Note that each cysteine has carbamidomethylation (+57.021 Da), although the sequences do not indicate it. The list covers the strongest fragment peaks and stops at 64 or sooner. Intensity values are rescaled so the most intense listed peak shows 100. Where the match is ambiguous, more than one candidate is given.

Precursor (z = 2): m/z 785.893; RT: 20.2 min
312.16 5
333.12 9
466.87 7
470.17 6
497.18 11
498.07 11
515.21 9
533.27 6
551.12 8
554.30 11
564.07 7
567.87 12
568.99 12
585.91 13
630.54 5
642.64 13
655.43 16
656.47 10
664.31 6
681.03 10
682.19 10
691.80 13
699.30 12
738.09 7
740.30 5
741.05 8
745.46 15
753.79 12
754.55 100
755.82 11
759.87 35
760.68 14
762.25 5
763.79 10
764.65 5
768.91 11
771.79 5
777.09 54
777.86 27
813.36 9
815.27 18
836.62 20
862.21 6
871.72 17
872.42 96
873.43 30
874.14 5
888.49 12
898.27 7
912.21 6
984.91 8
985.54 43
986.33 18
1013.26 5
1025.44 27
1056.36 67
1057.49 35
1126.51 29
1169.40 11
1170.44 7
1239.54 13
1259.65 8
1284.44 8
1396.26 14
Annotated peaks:
mz,ion
312.16,y2+ +HR
554.30,y5+ +GGQ
655.43,y6+ +T
815.27,y7+ +C
872.42,y8+ +G
985.54,y9+ +I
1056.36,y10+ +A
1169.40,y11+ +I
691.80,y13++ +VN
515.21,b5+
699.30,b7+ +AI
1259.65,b13+
682.19,b7-NH3+
898.27,b9-H2O+
497.18,y4+ or b5-H2O+
777.09,parent-H2O++
873.43,y8+ 13C
1057.49,y10+ 13C
1170.44,y11+ 13C
Best hit: TSVNIAIGCTGGQHR, 0.99
Modified residues: only the fixed ones; Calculated mass: 1569.7682 Da; Explained intensity: 43%; Cleavages seen: 9 of 14; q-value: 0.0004; Protein's organism: Trichococcus patagoniensis; Residues whose order the peaks leave open: T1-S2, V3-N4, G11-Q13, H14-R15

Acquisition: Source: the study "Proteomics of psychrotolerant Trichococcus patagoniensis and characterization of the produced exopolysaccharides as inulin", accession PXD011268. The sample under study is from Trichococcus patagoniensis. Conditions of this sample: strain: DSM 18806T; material: cells; treatment: growth at 0 °C; extract: French press lysate, in-gel tryptic digest; fraction: gel slice c. Proteins were subjected to digestion with trypsin. Fragmentation: CID; instrument: LTQ Orbitrap. Fragment tolerance: 0.5 m/z.